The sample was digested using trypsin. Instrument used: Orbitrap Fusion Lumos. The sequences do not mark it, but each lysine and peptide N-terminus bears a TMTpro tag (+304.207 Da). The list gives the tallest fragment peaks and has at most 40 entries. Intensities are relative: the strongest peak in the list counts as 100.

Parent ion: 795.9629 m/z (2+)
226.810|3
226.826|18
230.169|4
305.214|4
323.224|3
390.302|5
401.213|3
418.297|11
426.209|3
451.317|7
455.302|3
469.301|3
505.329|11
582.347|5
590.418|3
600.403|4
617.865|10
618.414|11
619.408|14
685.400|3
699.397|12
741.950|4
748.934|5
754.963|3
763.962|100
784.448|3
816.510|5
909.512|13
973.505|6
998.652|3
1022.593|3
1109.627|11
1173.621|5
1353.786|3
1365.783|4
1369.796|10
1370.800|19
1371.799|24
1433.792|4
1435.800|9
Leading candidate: ISLPTPIM[+15.9949]SGVR (confidence 90%)
Modified residues: oxidation on M8
Theoretical neutral mass: 1589.9136 Da
Precursor error: -1.4 ppm
Bonds covered: 4 of 11
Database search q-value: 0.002
Interpreted peaks:
mz,ion
763.962,precursor-CH4SO++
909.512,y9-CH4SO+
1109.627,y11-CH4SO+
418.297,b1+
505.329,b2+
618.414,b3+
973.505,y9+
1173.621,y11+
816.510,b5+
390.302,a1+
305.214,tag ion
600.403,b3-H2O+
590.418,a3+
1022.593,y10-CH4SO+
401.213,y4-NH3+